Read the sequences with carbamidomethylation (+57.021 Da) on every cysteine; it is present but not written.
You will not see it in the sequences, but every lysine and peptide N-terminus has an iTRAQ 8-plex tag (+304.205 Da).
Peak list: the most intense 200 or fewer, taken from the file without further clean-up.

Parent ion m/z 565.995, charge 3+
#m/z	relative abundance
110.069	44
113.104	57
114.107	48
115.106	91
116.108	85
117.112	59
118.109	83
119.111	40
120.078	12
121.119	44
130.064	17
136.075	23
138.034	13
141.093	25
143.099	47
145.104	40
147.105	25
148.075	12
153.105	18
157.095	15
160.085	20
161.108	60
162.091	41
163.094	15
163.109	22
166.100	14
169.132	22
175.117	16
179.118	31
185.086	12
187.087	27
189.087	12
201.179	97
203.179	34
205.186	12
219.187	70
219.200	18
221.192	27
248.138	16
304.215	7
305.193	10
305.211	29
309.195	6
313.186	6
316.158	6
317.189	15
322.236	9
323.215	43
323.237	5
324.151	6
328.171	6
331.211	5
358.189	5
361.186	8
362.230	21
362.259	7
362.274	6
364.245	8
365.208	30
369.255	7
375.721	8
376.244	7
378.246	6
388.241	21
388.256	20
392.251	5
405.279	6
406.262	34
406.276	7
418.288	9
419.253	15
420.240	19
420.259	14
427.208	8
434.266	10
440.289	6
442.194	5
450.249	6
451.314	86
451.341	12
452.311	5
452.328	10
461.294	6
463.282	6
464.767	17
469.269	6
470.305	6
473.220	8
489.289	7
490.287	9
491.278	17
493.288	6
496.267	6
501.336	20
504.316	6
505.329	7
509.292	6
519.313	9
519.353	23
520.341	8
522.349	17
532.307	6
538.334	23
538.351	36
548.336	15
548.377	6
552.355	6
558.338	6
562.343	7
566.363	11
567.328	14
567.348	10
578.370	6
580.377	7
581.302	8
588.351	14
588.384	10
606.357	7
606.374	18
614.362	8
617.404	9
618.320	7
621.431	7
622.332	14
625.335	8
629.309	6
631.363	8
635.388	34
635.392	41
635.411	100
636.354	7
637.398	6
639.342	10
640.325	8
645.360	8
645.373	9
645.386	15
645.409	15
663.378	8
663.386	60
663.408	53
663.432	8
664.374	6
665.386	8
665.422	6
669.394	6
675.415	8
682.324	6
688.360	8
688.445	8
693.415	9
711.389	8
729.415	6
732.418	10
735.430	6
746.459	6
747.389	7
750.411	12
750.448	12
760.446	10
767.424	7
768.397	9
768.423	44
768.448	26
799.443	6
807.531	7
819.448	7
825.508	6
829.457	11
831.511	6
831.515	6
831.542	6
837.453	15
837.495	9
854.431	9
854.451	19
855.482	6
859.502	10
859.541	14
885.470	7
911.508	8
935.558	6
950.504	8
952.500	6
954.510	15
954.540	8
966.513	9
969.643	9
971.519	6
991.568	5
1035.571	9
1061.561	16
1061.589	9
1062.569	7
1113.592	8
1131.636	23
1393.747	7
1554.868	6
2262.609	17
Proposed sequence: TISGPVSDPSK
Confidence in the match: high
Modified residues: only the fixed ones
Calculated mass: 1694.9664 Da
Cleavages seen: 10 of 10
Peaks accounted for: reporter at 113.104, reporter at 114.107, reporter at 115.106, reporter at 116.108, reporter at 117.112, reporter at 118.109, reporter at 119.111, reporter at 121.119, whole tag at 305.211, y3-H2O++ at 309.195, y4++ at 375.721, b1 at 406.262, y1 at 451.314, b2-H2O at 501.336, b2 at 519.353, y2-H2O at 520.341, y2 at 538.351, b3 at 606.374, y3-H2O at 617.404, y3 at 635.411, b4-H2O at 645.386, b4 at 663.408, y4-H2O at 732.418, b5 at 760.446, y5-H2O at 819.448, y5 at 837.453, b6 at 859.502, b8 at 1061.589

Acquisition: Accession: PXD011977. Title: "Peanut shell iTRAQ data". Origin (species): Arachis hypogaea. The sample: run type: fraction series; material: shell; extract: high-pH reversed-phase peptide fraction; itraq channels: mixed treatment conditions. The peptides result from digestion with trypsin. Measured on TripleTOF 5600.